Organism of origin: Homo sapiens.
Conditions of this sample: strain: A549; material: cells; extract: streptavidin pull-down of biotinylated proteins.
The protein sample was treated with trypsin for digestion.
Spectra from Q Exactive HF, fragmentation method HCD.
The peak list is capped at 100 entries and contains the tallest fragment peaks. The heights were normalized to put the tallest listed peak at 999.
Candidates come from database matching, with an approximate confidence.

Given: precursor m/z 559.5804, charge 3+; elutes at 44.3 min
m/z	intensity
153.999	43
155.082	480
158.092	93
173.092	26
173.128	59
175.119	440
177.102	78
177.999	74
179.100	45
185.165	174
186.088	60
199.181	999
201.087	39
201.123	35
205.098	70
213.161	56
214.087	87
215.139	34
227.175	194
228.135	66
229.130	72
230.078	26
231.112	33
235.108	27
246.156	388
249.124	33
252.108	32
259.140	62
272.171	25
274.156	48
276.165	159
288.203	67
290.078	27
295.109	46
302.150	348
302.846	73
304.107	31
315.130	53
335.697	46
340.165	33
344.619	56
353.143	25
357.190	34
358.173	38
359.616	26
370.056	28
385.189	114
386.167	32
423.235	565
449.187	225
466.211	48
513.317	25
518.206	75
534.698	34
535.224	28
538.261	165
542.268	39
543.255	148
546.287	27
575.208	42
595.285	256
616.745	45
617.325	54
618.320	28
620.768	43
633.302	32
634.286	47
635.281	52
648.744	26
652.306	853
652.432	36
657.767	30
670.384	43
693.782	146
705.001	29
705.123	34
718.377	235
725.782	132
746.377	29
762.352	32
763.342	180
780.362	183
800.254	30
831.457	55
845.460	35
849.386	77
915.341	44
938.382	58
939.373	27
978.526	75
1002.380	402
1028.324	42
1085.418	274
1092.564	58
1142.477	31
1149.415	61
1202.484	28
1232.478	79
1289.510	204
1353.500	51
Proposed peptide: IIPGFM[+15.9949]C[+119.0041]QGGDFTR
Probability: 90%
Elemental formula: C71H109N19O22S3
Matched intensity: 66%
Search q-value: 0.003
Observed mass: 1675.719 Da
Order taken from the database: none
Fragment assignments: 199.181 -> a2, 652.306 -> y6, 423.235 -> y3, 155.082 -> internal-PG, 175.119 -> y1, 1002.380 -> y8, 302.150 -> internal-PGF, 1085.418 -> y9-CH4SO, 595.285 -> y5, 449.187 -> internal-PGFM[+15.9949], 1289.510 -> y11-CH4SO, 227.175 -> b2, 780.362 -> y7, 763.342 -> y7-NH3, 538.261 -> y4, 276.165 -> y2, 693.782 -> y12-CH4SO²⁺, 725.782 -> y12²⁺, 158.092 -> y1-NH3, 1232.478 -> y10-CH4SO, 177.102 -> internal-GF-CO, 205.098 -> internal-GF, 259.140 -> y2-NH3, 1149.415 -> y9, 186.088 -> internal-QG, 635.281 -> y6-NH3, 1353.500 -> y11, 295.109 -> internal-FM[+15.9949], 616.745 -> y10-CH4SO²⁺, 575.208 -> y9²⁺, 231.112 -> internal-FT-H2O, 249.124 -> internal-FT, 762.352 -> y7-H2O, 370.056 -> internal-M[+15.9949]C[+119.0041], 648.744 -> y10²⁺, 230.078 -> internal-GGD